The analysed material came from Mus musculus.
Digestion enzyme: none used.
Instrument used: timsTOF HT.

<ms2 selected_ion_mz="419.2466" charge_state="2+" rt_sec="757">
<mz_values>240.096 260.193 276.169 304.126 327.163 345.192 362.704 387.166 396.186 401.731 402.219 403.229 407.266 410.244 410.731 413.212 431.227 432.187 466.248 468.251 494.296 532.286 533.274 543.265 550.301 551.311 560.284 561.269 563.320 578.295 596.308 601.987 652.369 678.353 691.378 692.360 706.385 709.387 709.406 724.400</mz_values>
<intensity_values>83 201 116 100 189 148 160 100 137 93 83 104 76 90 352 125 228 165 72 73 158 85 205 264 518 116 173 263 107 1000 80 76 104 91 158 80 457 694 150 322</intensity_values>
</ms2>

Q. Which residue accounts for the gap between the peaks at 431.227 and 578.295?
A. The spacing comes out at 147.068. That corresponds to phenylalanine (F), residue mass 147.068.

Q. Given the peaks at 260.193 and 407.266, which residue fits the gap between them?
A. The gap is 147.073, which matches phenylalanine (F), residue mass 147.068.

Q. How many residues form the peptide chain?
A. Residues: 8.

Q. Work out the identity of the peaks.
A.
  260.193 y2
  407.266 y3
  494.296 y4
  652.369 y6
  709.387 y7
  431.227 b5
  578.295 b6
  706.385 b7
  563.320 y5-H2O
  691.378 y7-H2O
  692.360 y7-NH3
  327.163 b4-NH3
  413.212 b5-H2O
  560.284 b6-H2O
  561.269 b6-NH3
  403.229 a5
  550.301 a6
  410.244 prec-H2O++
  410.731 prec-NH3++
  276.169 FK internal

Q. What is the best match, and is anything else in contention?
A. KGASSFKI
Probability: 0.95
Alternative assignments: none close

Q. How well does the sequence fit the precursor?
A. We calculate m/z 419.2451, so the error is +3.6 ppm.

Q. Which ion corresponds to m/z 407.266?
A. The peak at m/z 407.266 comes from y3, that is, the last 3 residues (FKI), charge 1+.

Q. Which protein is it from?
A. Cytochrome b-c1 complex subunit 2, mitochondrial (Uqcrc2, Q9DB77), residues 92 to 99.